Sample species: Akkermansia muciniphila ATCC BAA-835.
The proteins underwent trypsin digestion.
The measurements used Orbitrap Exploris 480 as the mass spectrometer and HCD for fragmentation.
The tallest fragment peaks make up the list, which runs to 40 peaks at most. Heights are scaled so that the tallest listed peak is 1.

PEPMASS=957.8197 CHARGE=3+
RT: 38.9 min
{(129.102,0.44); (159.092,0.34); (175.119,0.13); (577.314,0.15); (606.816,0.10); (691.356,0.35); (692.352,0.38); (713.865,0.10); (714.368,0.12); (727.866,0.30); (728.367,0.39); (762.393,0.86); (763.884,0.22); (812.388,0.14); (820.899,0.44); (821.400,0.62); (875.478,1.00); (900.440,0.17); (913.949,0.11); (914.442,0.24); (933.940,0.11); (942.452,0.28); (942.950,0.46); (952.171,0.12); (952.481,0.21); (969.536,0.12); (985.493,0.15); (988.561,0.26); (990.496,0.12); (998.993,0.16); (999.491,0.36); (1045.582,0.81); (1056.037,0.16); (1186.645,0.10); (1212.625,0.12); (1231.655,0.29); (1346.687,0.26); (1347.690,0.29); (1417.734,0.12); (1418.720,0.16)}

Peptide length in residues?
Length: 27 residues.

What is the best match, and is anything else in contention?
KLEIRVDDAGDGNAADWGIIANGMLTR (0.99)

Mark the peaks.
y8 at 875.478, y7 at 762.393, y10 at 1045.582, b16++ M+1 at 821.400, y19-H2O++ at 942.950, b16++ at 820.899, b14++ M+1 at 728.367, b13++ at 692.352, b19++ M+1 at 999.491, y6 at 691.356, imm. W at 159.092, b14++ at 727.866, y11 at 1231.655, y12 M+1 at 1347.690, b18++ at 942.452, y9 at 988.561, y12 at 1346.687, b19++ at 998.993, y5 at 577.314, b16-NH3++ at 812.388, y1 at 175.119, b8 at 969.536, b11 at 1212.625, y13 at 1417.734, b18-NH3++ at 933.940, b11++ at 606.816